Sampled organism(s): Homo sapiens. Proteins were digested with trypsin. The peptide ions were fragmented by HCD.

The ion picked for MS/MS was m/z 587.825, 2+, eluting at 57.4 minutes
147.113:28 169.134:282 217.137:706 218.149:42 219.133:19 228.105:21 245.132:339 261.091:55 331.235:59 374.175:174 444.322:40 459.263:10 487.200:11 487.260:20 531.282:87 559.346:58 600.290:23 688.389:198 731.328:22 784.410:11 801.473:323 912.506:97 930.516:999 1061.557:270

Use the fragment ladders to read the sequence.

Precursor m/z 587.825 at 2+ works out to 1173.635 Da neutral mass.

Starting from water plus a proton (19.018), the y series reads from the C-terminus:
y1 147.113: +128.095 = K
y2 218.149: +71.036 = A
y3 331.235: +113.086 = L/I
y4 444.322: +113.087 = L/I
y5 559.346: +115.024 = D
y6 688.389: +129.043 = a gap consistent with E
y7 801.473: +113.084 = L/I
y8 930.516: +129.043 = E
y9 1061.557: +131.041 = M
Delta (MH+ - last y): 113.09 = L/I

Reading the b ions from the N-terminus, with a proton (1.007) as the start:
b2 245.132: +244.125 = maybe F + P, or L/I + M; order not shown
b3 374.175: +129.043 = E
b4 487.260: +113.085 = L/I
b6 731.328: +244.068 = maybe D + E; order not shown

The steps fix LMEL<gap 129.043>DLLAK, where a mass stands for residues that they leave open. Any L could be I.

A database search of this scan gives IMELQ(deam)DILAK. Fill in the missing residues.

The gap of 129.043 is Q(deam), calculated 129.043.
Calculated mass 1173.632 Da; observed 1173.635 Da.

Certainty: 99%
Fragment annotation:
147.113 → y1
217.137 → a2
218.149 → y2
245.132 → b2
261.091 → internal ME
331.235 → y3
374.175 → b3
444.322 → y4
459.263 → a4
487.260 → b4
531.282 → y9^2
559.346 → y5
688.389 → y6
731.328 → b6
801.473 → y7
912.506 → y8-H2O
930.516 → y8
1061.557 → y9